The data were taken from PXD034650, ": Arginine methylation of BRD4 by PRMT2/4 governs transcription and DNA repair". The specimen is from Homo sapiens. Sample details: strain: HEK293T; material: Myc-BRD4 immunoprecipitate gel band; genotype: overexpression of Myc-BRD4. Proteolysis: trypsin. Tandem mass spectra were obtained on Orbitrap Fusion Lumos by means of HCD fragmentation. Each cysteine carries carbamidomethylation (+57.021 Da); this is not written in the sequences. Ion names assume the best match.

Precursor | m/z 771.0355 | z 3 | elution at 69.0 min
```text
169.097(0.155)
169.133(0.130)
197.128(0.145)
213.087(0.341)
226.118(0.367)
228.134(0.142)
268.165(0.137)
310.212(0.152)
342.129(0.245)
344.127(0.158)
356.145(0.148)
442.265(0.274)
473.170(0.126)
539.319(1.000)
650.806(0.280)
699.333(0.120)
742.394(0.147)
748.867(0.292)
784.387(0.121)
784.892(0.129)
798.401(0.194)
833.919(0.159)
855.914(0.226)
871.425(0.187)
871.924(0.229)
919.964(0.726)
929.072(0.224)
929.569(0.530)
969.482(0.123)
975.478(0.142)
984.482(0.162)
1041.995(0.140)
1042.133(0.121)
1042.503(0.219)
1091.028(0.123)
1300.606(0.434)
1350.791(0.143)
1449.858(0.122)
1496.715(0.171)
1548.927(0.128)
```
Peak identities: 442.27 y4 | 539.32 y5 | 919.96 y18^2 | 984.48 y19^2 | 1042.00 y20^2 | 344.13 b3 | 473.17 b4 | 798.40 y16-NH3^2 | 975.48 y19-H2O^2 | 268.17 PAV internal | 342.13 PDE internal | 356.15 EPE internal | 1042.50 y20^2+i
ID: MPDEPEEPVVAVSSPAVPPPTK with a calcium ion in place of two protons (+37.947 Da); the site is not settled (tentative)